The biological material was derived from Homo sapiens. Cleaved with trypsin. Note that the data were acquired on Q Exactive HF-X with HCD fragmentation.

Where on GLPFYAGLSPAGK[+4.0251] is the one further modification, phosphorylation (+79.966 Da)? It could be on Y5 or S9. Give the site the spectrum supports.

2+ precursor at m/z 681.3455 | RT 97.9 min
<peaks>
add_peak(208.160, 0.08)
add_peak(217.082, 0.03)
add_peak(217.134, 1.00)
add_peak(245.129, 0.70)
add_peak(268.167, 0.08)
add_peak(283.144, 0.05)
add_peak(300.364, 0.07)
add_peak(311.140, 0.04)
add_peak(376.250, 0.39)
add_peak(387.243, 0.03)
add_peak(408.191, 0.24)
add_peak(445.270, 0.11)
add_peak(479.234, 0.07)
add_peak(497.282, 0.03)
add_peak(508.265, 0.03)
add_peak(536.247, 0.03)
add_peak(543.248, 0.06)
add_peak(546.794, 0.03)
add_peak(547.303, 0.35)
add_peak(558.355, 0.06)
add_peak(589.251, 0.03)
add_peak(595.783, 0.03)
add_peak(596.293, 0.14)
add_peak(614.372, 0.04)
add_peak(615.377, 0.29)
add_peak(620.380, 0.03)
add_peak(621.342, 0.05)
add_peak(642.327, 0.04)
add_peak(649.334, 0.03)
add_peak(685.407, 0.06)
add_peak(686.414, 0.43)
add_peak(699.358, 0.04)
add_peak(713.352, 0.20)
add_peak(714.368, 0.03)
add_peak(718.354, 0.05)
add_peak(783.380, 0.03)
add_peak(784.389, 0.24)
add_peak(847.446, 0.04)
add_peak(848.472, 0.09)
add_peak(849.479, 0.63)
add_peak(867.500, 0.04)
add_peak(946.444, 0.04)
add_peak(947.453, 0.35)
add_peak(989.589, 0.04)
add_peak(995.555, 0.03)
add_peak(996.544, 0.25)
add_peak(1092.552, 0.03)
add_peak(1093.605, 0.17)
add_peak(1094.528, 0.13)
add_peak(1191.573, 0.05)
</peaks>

Evidence: y5 at 543.248, y7 at 713.352 and y8 at 784.389. Fits S9. Does not fit Y5. The site is S9, and the peptide is written GLPFYAGLS[+79.9663]PAGK[+4.0251].

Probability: 0.99
Assignments:
| m/z | ion |
|---|---|
| 208.160 | y2 |
| 376.250 | y4 |
| 543.248 | y5 |
| 713.352 | y7 |
| 784.389 | y8 |
| 947.453 | y9 |
| 1094.528 | y10 |
| 1191.573 | y11 |
| 596.293 | y11++ |
| 268.167 | b3 |
| 649.334 | b6 |
| 445.270 | y5-H3PO4 |
| 558.355 | y6-H3PO4 |
| 615.377 | y7-H3PO4 |
| 686.414 | y8-H3PO4 |
| 849.479 | y9-H3PO4 |
| 996.544 | y10-H3PO4 |
| 1093.605 | y11-H3PO4 |
| 547.303 | y11-H3PO4++ |
| 621.342 | a6 |
| 217.134 | internal PF-CO |
| 245.129 | internal PF |
| 283.144 | internal FY-CO |
| 311.140 | internal FY |
| 408.191 | internal PFY |
| 536.247 | internal PFYAG |